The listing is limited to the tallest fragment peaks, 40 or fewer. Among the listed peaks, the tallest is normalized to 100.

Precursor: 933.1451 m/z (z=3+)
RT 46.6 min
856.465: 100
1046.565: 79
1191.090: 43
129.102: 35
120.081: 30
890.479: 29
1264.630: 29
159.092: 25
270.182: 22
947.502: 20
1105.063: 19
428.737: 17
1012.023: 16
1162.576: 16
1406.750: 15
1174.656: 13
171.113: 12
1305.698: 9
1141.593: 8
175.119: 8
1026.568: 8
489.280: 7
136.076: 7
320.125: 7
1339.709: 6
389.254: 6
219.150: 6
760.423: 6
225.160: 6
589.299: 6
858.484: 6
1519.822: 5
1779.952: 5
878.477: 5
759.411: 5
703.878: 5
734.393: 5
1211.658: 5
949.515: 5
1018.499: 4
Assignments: [(175.119, "y(1) +R"), (878.477, "y(7)"), (949.515, "y(8) +A"), (1046.565, "y(9) +P"), (1174.656, "y(10) +K"), (1305.698, "y(11) +M"), (1406.750, "y(12) +T"), (703.878, "y(12)++"), (1519.822, "y(13) +L"), (760.423, "y(13)++"), (1779.952, "y(15) +PY"), (890.479, "y(15)++"), (947.502, "y(16)++ +N"), (1012.023, "y(17)++ +E"), (1105.063, "y(18)++ +W"), (1162.576, "y(19)++ +D"), (1191.090, "y(20)++ +G"), (1264.630, "y(21)++ +F"), (171.113, "b(2) +LG"), (270.182, "b(3) +V"), (589.299, "b(6) +FGD"), (320.125, "internal FGD"), (734.393, "internal PYLTMK"), (120.081, "F immonium"), (136.076, "Y immonium"), (159.092, "W immonium")]
Candidate: LGVFGDWENPYLTMKPAYEANILR
Confidence in the match: near certain, 99%
Alternative assignments: nothing close
Mods: none | Error: +6.8 ppm | Intensity explained: 67% | Bond coverage: 16 of 23 | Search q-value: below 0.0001 | Protein: Isoleucine--tRNA ligase (ileS, B2UM84) | Position in protein: 146-169 | Protein's organism: Akkermansia muciniphila | Measured neutral mass: 2796.413 Da | Residues whose order the peaks leave open: L1-G2, P10-Y11, Y18-L23

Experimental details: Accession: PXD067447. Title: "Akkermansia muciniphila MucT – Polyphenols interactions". The specimen is from Akkermansia muciniphila ATCC BAA-835. Sample conditions: strain: MucT (ATCC BAA-835); material: cells; medium: basal medium; treatment: vehicle control; time: 12 h. Digestion enzyme: trypsin. The peptide ions were fragmented by HCD; the mass spectrometer was Orbitrap Exploris 480.